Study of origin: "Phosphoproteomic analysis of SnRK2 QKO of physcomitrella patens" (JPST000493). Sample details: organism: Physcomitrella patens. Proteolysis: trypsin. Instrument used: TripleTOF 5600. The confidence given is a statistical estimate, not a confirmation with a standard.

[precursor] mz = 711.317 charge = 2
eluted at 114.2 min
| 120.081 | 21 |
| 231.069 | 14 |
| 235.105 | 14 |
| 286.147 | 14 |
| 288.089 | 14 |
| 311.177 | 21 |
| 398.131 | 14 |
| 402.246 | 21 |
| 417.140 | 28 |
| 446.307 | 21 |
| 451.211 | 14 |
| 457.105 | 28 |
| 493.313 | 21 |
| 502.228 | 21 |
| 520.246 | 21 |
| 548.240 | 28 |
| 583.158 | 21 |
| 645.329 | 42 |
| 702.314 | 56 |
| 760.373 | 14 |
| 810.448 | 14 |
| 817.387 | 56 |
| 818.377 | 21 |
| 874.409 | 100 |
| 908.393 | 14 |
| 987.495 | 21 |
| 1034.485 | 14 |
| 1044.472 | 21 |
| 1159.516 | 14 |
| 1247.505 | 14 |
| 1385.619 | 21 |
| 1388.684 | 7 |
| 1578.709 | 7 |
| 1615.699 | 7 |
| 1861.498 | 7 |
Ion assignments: 402.246 is y3; 645.329 is y5; 760.373 is y6; 817.387 is y7; 874.409 is y8; 987.495 is y9; 1159.516 is y11; 548.240 is b5; 1247.505 is b12; 286.147 is y2-NH3; 417.140 is b4-H2O; 235.105 is a2; 520.246 is a5; 702.314 is precursor-H2O(2+); 120.081 is imm. F
Top hit: FDDGLGGDNEVQR
Estimated probability: 99%
Modified residues: none; Theoretical neutral mass: 1420.6219 Da; Intensity explained: 59%; Precursor neutral mass: 1420.619 Da; Stretches of unproven order: F1-D2, D3-G4, N9-E10, V11-Q12